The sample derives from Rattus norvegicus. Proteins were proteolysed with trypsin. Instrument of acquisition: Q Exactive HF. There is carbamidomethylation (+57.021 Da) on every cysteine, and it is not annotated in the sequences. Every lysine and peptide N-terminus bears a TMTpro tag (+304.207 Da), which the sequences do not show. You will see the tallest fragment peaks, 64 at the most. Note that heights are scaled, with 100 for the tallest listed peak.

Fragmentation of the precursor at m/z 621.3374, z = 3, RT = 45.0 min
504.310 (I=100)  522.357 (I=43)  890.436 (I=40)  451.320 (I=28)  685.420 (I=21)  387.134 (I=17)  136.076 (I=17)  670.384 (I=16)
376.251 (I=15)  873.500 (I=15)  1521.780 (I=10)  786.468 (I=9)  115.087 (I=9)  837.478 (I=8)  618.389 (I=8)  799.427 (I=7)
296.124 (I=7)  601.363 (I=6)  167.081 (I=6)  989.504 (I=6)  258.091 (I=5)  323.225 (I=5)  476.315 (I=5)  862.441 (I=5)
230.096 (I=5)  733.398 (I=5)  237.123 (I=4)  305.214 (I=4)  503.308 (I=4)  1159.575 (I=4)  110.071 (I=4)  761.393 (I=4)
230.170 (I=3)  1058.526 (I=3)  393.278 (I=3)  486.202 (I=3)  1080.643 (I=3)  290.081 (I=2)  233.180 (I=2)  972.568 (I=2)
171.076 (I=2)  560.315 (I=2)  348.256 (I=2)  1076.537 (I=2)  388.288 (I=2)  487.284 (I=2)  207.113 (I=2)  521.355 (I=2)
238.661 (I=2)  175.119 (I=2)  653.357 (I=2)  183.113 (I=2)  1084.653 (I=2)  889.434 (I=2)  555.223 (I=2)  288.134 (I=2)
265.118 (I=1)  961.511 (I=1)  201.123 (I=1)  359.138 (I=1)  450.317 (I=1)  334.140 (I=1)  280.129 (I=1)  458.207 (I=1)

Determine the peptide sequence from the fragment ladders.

The precursor ion at m/z 621.3374 carries charge 3+, so its neutral mass is 1860.990 Da.

y ions: C-terminus first, starting mass water plus a proton (19.018):
y1 451.320: +432.302 = K(+304.21)
y2 522.357: +71.037 = A
y3 685.420: +163.063 = Y
y4 786.468: +101.048 = T
y5 873.500: +87.032 = S
y6 972.568: +99.068 = V
Remaining mass between the last y ion and MH+: 889.43 = a gap, left open

Series: b; read from: N-terminus; start: a proton (1.007):
b1 376.251: +375.244 = A with the terminal +304.21
b2 504.310: +128.059 = Q
b3 601.363: +97.053 = P
b4 761.393: +160.030 = C(+57.02)
b5 890.436: +129.043 = E
b6 989.504: +99.068 = V
b7 1076.537: +87.033 = S

Record: peptide AQPCEVSTYAK, matched; mass 1860.990 Da, calculated.

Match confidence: 99%
Fragment ions: 136.076 = imm Y, 230.096 = internal-PC-CO, 237.123 = internal-TY-CO, 258.091 = internal-PC, 265.118 = internal-TY, 290.081 = internal-CE, 305.214 = intact tag, 348.256 = a1, 376.251 = b1, 387.134 = internal-PCE, 451.320 = y1, 476.315 = a2, 486.202 = internal-PCEV, 487.284 = b2-NH3, 504.310 = b2, 522.357 = y2, 601.363 = b3, 685.420 = y3, 733.398 = a4, 761.393 = b4, 786.468 = y4, 862.441 = a5, 873.500 = y5, 890.436 = b5, 961.511 = a6, 972.568 = y6, 989.504 = b6, 1058.526 = b7-H2O, 1076.537 = b7, 1159.575 = b8-H2O